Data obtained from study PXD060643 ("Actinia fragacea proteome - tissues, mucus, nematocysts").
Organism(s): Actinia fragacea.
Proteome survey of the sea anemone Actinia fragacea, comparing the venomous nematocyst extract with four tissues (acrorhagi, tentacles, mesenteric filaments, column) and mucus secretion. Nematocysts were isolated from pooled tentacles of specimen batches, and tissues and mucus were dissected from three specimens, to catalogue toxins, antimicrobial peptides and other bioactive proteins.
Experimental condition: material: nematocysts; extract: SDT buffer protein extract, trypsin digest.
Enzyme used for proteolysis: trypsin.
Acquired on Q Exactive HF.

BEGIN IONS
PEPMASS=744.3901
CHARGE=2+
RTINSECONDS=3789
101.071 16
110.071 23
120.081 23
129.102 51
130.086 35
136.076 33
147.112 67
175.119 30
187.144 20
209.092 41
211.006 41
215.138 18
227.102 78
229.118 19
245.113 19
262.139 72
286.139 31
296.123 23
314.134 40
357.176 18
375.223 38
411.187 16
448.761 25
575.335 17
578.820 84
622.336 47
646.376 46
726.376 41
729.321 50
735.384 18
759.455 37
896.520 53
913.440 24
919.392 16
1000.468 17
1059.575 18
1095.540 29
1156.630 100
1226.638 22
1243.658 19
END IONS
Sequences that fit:
  [Acetyl]-TTSPYHIASLLDK, probability 99%
Modified residues: acetylation on the N-terminus; Error: -0.7 ppm; Share of listed intensity explained: 80%; Cleavages seen: 11 of 12; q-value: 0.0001; From protein: Cullin-associated NEDD8-dissociated protein 1-like isoform X1 (LOC116298808, A0A6P8I7D8); Location: 2-14; Measured neutral mass: 1486.766 Da; Residues whose order the peaks leave open: T1-T2
Peak annotations: 1156.630 [y10], 578.820 [y10(2+)], 227.102 [b2-H2O], 262.139 [y2], 147.112 [y1], 896.520 [y8], 129.102 [y1-H2O], 729.321 [b6], 622.336 [y11(2+)], 646.376 [y6], 314.134 [b3-H2O], 375.223 [y3], 759.455 [y7], 130.086 [y1-NH3], 136.076 [Imm-Y], 286.139 [int. TSP], 1095.540 [b10-H2O], 448.761 [y8(2+)], 913.440 [b8], 110.071 [Imm-H], 1226.638 [b11], 229.118 [int. LD], 245.113 [b2], 1243.658 [y11], 1059.575 [y9], 735.384 [precursor-H2O(2+)], 575.335 [y5], 1000.468 [b9], 411.187 [b4-H2O]